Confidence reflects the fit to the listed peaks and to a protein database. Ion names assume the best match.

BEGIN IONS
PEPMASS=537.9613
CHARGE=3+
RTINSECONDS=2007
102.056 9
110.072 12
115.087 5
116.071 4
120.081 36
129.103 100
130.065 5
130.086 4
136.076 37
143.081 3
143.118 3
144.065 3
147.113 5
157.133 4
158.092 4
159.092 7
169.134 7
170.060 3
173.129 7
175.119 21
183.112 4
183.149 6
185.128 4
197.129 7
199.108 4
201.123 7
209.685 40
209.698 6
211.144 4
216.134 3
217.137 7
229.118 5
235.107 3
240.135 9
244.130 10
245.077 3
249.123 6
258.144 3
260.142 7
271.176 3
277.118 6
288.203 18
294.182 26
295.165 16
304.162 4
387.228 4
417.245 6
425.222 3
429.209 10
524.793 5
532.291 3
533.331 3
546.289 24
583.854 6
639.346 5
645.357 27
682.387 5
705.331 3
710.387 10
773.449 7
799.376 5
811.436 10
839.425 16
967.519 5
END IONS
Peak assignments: 175.119 -> y1 +R, 288.203 -> y2 +L, 417.245 -> y3 +E, 546.289 -> y4 +E, 645.357 -> y5 +V, 773.449 -> y6 +K, 387.228 -> y6²⁺, 144.065 -> b1 +(+42.01)-T, 429.209 -> b3 +ER, 639.346 -> b5 +PL, 710.387 -> b6 +A, 839.425 -> b7 +E, 967.519 -> b8 +K, 158.092 -> y1-NH3, 271.176 -> y2-NH3, 524.793 -> b9-H2O²⁺, 116.071 -> a1, 682.387 -> a6, 811.436 -> a7, 532.291 -> precursor-NH3³⁺, 102.056 -> imm(E)
Leading candidate: (+42.01)-TERPLAEKVEELR - almost certain
Modified residues: acetylation on the N-terminus
Molecular formula: C69H118N20O24
Bond coverage: 10 of 12
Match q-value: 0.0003
Order not shown by the fragments: E2-R3, P4-L5

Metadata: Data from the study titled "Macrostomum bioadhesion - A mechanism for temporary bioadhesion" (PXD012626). The sample was sourced from Macrostomum lignano. Experimental condition: strain: DV1. The digestion used trypsin. Measured on Q Exactive (HCD).